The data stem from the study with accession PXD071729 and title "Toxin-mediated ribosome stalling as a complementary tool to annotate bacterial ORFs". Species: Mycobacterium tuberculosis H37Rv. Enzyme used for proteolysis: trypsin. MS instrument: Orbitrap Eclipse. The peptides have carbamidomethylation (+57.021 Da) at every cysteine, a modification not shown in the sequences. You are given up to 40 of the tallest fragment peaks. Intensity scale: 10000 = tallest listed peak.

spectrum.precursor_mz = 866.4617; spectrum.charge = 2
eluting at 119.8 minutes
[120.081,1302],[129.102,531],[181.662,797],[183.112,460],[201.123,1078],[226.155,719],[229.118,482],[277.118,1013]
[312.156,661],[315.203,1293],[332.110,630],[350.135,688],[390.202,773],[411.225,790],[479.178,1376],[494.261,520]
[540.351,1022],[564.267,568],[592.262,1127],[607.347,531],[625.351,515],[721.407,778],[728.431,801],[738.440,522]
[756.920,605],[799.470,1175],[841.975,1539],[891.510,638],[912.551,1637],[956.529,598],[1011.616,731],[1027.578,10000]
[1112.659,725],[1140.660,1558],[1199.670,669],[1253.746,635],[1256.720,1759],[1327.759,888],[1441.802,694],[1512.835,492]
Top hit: SDFELLPTAIEEIVR
Confidence in the match: 0.90
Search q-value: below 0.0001 | From protein: Putative cytochrome P450 126 (cyp126, P9WPN9) | Residues: 281-295 | Residues the ladder does not order: S1-F3, P7-R15
Fragment annotation: 1027.578: y9, 1140.660: y10, 479.178: b4, 120.081: immonium F, 592.262: b5, 277.118: int FE, 390.202: int FEL, 350.135: b3, 1253.746: y11, 756.920: y13-NH3^2, 564.267: a5, 1512.835: y13-NH3